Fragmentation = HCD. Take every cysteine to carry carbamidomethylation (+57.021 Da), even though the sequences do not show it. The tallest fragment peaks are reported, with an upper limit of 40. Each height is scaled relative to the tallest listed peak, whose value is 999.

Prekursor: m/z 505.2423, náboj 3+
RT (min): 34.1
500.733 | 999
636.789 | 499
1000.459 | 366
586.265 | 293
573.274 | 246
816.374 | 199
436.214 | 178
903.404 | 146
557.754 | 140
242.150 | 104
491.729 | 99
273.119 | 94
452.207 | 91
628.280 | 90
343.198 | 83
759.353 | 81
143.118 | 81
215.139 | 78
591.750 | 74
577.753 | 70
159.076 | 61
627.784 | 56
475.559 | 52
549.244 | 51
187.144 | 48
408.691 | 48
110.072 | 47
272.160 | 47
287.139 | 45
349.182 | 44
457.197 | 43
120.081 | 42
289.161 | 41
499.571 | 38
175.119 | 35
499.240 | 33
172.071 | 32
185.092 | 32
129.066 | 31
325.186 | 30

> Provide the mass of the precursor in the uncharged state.
It comes to 1512.705 Da, via (m/z − 1.00728) × 3.

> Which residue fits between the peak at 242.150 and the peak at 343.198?
Observed difference: 101.048. Matching residue: threonine (T). Residue mass: 101.048.

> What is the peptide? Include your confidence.
AGITGNPSGWHSSSR
Conf.: 0.99

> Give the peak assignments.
{"y1": 175.119, "y3": 349.182, "y4": 436.214, "y5": 573.274, "y5++": 287.139, "y6": 759.353, "y7": 816.374, "y7++": 408.691, "y8": 903.404, "y8++": 452.207, "y9": 1000.459, "y9++": 500.733, "y10++": 557.754, "y11++": 586.265, "y12++": 636.789, "b2": 129.066, "b3": 242.150, "b4": 343.198, "y9-H2O++": 491.729, "y10-NH3++": 549.244, "y11-NH3++": 577.753, "y12-H2O++": 627.784, "y12-NH3++": 628.280, "b4-H2O": 325.186, "parent-H2O+++": 499.240, "parent-NH3+++": 499.571, "internal-TG": 159.076, "internal-GN": 172.071, "internal-PS": 185.092, "internal-IT-CO": 187.144, "internal-IT": 215.139, "internal-GIT": 272.160, "internal-TGN": 273.119, "Imm-H": 110.072}